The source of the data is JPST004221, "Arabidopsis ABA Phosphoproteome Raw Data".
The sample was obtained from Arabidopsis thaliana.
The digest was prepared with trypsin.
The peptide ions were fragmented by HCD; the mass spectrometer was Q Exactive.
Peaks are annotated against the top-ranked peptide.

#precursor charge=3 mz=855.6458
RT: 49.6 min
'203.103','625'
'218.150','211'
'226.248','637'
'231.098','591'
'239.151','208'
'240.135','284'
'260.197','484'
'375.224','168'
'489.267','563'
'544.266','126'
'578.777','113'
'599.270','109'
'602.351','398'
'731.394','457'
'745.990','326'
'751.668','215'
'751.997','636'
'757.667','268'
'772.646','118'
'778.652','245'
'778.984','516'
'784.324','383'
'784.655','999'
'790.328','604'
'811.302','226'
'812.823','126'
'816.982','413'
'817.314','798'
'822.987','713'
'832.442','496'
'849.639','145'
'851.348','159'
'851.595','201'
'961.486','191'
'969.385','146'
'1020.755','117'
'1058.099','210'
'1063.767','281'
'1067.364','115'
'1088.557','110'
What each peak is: y2 = 260.197; y3 = 375.224; y4 = 489.267; y5 = 602.351; y6 = 731.394; y7 = 832.442; y8 = 961.486; y10-H3PO4++ = 544.266; b2-H2O = 239.151; b2-NH3 = 240.135; b5-NH3 = 599.270; b9-NH3 = 1067.364; p-H3PO4+++ = 822.987; p-H2O+++ = 849.639
Peptide: QKTEEES[Phospho]GDES[Phospho]GS[Phospho]ETEINDLK
Certainty: 0.70
Competing matches: QKT[Phospho]EEESGDES[Phospho]GS[Phospho]ETEINDLK 0.05
The fragments leave the site open.
Observed mass: 2563.916 Da